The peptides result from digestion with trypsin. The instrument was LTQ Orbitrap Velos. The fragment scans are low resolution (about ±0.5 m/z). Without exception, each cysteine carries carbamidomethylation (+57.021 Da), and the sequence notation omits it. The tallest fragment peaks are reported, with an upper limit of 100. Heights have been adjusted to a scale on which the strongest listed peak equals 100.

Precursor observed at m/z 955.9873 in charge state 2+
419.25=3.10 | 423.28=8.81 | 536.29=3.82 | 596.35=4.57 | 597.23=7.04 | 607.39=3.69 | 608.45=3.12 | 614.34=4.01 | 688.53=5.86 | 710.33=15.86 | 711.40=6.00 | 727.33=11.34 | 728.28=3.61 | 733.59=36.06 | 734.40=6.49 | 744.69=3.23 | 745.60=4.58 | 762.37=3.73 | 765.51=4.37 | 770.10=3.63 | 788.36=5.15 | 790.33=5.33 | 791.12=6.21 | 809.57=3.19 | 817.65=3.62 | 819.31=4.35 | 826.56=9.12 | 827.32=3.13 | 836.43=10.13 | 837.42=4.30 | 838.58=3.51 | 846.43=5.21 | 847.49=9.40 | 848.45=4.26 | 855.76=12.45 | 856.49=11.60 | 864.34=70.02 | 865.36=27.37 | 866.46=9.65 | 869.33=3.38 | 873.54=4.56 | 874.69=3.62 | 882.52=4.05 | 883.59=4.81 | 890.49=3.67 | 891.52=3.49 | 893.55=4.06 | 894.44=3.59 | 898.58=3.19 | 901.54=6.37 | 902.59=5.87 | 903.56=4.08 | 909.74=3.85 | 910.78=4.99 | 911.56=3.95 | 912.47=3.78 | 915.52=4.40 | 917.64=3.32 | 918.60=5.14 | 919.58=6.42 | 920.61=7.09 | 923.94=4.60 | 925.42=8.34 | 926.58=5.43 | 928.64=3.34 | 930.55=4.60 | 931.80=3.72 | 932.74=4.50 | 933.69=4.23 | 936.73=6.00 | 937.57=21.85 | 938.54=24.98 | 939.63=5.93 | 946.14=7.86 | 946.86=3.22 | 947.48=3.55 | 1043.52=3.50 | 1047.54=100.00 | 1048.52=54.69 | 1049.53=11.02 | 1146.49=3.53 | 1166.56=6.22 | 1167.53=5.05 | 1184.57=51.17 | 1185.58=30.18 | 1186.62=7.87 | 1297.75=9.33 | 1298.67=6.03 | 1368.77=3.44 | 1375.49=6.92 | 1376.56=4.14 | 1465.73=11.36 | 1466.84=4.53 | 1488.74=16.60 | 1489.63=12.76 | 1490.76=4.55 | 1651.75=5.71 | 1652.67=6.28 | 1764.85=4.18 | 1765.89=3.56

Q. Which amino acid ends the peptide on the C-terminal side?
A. The residue is lysine (K).

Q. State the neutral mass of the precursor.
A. 1909.960 Da; that is (m/z − 1.00728) times 2.

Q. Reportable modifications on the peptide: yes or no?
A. The answer is no.

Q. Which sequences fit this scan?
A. {"AEMNPALHPGQSAAIYLK": "99%"}

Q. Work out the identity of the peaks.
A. 423.28 = y3, 536.29 = y4, 596.35 = b6-H2O, 597.23 = b6-NH3, 607.39 = y5, 614.34 = b6, 710.33 = b7-NH3, 711.40 = b7-NH3 M+1, 727.33 = b7, 728.28 = b7 M+1, 733.59 = y14 2+, 765.51 = y7, 826.56 = b16 2+, 836.43 = a8, 846.43 = b8-H2O, 855.76 = y16 2+, 864.34 = b8, 865.36 = b8 M+1, 893.55 = y8, 1047.54 = y10, 1048.52 = y10 M+1, 1146.49 = b11, 1166.56 = y11-H2O, 1184.57 = y11, 1185.58 = y11 M+1, 1297.75 = y12, 1298.67 = y12 M+1, 1368.77 = y13, 1465.73 = y14, 1466.84 = y14 M+1, 1488.74 = b15, 1489.63 = b15 M+1, 1651.75 = b16, 1652.67 = b16 M+1, 1764.85 = b17, 1765.89 = b17 M+1